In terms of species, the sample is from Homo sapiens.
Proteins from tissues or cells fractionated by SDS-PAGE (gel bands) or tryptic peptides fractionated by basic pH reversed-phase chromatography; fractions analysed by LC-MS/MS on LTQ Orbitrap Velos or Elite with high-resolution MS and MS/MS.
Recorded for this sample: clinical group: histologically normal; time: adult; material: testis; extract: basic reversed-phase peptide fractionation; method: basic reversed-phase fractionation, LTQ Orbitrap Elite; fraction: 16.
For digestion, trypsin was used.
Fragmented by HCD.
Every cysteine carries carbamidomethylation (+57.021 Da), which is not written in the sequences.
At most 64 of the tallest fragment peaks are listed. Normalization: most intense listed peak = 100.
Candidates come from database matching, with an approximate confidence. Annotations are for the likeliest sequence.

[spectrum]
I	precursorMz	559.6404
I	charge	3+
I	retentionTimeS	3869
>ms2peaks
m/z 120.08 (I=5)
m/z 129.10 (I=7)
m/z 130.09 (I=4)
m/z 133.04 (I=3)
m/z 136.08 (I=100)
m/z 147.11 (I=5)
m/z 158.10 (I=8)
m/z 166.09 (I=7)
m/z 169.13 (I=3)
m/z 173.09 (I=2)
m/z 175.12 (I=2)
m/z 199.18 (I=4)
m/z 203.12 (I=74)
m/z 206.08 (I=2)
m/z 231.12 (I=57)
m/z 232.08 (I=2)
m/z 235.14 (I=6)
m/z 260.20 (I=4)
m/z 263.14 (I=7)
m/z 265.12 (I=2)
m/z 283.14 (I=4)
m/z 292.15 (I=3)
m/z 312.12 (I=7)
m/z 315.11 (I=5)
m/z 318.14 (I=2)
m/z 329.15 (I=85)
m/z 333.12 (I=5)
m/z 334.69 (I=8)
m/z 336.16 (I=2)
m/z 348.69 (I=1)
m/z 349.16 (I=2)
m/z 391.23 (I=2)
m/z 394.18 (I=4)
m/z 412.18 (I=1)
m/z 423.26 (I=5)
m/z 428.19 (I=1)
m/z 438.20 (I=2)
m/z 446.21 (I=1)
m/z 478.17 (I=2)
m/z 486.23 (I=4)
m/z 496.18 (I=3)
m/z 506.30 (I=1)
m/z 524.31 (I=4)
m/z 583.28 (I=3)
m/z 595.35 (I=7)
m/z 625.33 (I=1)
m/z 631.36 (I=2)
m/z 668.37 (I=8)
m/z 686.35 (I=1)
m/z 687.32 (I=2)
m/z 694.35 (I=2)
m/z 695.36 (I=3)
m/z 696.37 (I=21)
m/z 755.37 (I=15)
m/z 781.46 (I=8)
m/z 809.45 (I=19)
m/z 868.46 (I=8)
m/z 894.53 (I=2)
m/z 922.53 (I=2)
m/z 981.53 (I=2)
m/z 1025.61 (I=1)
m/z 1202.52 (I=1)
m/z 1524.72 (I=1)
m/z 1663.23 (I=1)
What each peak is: y1-H2O 129.10, y1-NH3 130.09, immonium C(cam) 133.04, immonium Y 136.08, y1 147.11, a2 173.09, y2 260.20, b5^2 292.15, internal-CAT-H2O 315.11, internal-ATY-H2O 318.14, internal-CAT 333.12, internal-ATY 336.16, b6^2 348.69, y3 423.26, internal-LCAT 446.21, b4 486.23, internal-CATY 496.18, y4-H2O 506.30, y4 524.31, b5 583.28, y5 595.35, a6 668.37, b6 696.37, y6 755.37, a7 781.46, b7 809.45, y7 868.46
Interpretation: AEREPLLLCATYLK (confidence 0.99)
Modifications: only the fixed ones
Formula: C75H125N19O22S
Error: +1.6 ppm
Explained intensity: 43%
Taxon: Homo sapiens
Observed mass: 1675.899 Da
Residues whose order the peaks leave open: A1-E4